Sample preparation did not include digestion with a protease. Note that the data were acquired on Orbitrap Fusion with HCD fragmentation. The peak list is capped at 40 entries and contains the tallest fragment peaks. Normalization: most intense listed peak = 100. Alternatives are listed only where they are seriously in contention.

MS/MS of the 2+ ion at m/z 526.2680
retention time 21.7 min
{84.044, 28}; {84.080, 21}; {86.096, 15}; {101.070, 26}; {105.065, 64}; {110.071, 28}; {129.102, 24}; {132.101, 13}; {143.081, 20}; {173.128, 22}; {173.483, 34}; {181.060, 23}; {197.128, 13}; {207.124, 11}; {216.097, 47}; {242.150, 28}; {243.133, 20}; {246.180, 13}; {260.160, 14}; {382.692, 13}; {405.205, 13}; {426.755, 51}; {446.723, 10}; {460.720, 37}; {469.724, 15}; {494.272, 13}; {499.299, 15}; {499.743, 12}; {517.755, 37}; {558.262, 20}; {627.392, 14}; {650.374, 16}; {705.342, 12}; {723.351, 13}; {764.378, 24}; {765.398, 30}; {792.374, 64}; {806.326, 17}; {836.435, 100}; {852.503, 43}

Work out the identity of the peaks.
- 84.04: Q-NH3 immonium
- 86.10: L/I immonium
- 101.07: Q immonium
- 110.07: H immonium
- 132.10: y(1)
- 216.10: b(2)
- 242.15: y(2)-H2O
- 243.13: y(2)-NH3
- 260.16: y(2)
- 460.72: b(8)^2
- 494.27: y(4)
- 517.76: parent-NH3^2
- 558.26: b(5)
- 650.37: y(5)
- 764.38: a(7)
- 765.40: y(6)
- 792.37: b(7)
- 836.44: y(7)

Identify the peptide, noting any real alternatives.
SQADRPHQL (confident)

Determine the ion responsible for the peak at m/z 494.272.
That's y(4) at m/z 494.272, in other words the last 4 residues (PHQL), charge 1+.

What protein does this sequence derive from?
Splicing factor 3B subunit 4 (SF3B4, Q15427), residues 202 to 210.